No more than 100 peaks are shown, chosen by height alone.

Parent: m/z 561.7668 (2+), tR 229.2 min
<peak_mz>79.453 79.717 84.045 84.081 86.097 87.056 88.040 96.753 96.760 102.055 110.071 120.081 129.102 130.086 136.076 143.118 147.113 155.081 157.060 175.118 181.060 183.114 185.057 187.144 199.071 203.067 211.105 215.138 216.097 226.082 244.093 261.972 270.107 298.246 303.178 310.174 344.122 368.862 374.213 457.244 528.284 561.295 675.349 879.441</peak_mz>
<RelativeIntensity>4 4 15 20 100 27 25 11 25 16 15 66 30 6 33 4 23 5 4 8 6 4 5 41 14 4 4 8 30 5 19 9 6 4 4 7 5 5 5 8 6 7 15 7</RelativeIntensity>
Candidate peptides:
1. NEGFFAFYK - 99%
Formula: C56H71N11O14; Calculated monoisotopic mass: 1121.5182 Da; Source protein: Citrate transport protein (TRIADDRAFT_54013, B3RQV6); Stretches of unproven order: N1-E2, G3-F4
Peak identities: 84.045 [E-18 immonium], 84.081 [K-17 immonium], 87.056 [a1], 102.055 [E immonium], 120.081 [F immonium], 129.102 [y1-18], 130.086 [y1-17], 136.076 [Y immonium], 147.113 [y1], 216.097 [a2], 226.082 [b2-18], 244.093 [b2], 310.174 [y2], 457.244 [y3], 528.284 [y4], 675.349 [y5], 879.441 [y7]

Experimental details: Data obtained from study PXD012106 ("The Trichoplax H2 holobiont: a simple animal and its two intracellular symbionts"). In terms of species, the sample is from Trichoplax sp. H2. enzyme=trypsin. Instrument and fragmentation method: Q Exactive, HCD.